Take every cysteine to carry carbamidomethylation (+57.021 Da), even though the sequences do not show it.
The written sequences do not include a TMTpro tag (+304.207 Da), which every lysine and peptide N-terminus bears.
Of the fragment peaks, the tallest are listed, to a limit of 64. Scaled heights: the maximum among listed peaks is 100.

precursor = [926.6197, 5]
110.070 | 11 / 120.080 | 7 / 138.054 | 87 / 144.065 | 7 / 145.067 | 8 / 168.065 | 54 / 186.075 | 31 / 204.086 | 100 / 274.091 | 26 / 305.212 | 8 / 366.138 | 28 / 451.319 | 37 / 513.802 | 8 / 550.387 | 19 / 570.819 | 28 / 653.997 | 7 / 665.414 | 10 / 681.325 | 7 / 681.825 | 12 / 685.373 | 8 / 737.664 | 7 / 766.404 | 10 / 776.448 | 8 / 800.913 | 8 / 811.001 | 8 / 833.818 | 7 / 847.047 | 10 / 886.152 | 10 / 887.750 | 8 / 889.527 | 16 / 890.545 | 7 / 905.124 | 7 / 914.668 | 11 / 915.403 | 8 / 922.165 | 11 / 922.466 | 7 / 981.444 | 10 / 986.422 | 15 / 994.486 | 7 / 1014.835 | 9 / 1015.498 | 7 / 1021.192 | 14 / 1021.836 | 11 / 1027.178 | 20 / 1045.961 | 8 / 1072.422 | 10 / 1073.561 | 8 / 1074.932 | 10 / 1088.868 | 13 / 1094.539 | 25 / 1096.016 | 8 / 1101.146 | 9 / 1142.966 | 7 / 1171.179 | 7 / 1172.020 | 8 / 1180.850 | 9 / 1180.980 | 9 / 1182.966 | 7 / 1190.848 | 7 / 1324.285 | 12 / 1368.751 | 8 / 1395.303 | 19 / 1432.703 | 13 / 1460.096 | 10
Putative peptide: DGSIVIHNLDYSDNGTFTCDVK carrying about 1550 Da of N-glycan of unsettled composition, taking the precursor as the M+1 isotope peak, 0.90
Observed mass: 4628.062 Da
Identified fragments:
ion	m/z
HexNAc oxonium	204.086
HexNAc fragment oxonium	138.054
HexNAc-2H2O oxonium	168.065
y1+	451.319
HexNAc-H2O oxonium	186.075
b8++	570.819
HexHexNAc oxonium	366.138
Y1+++	1094.539
y2+	550.387
b6+	889.527
Y5+++	1324.285
immonium H	110.070
b11++	766.404
y3+	665.414
b10+	1368.751
b12-H2O++	800.913
y6+	1073.561
b7++	513.802
tag ion	305.212
b5+	776.448
immonium F	120.080
HexNAc fragment oxonium	144.065
b16-H2O++	994.486

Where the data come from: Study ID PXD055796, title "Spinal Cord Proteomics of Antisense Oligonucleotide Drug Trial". The sample was sourced from Homo sapiens. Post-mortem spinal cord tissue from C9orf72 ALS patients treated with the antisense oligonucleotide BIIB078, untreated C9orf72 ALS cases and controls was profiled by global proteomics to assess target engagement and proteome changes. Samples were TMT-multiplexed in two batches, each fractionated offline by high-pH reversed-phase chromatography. Sample details: run type: fraction series; material: spinal cord tissue; extract: high-pH reversed-phase peptide fraction; fraction: 56. Enzyme: trypsin. Precursors were fragmented using HCD; instrument: Orbitrap Astral.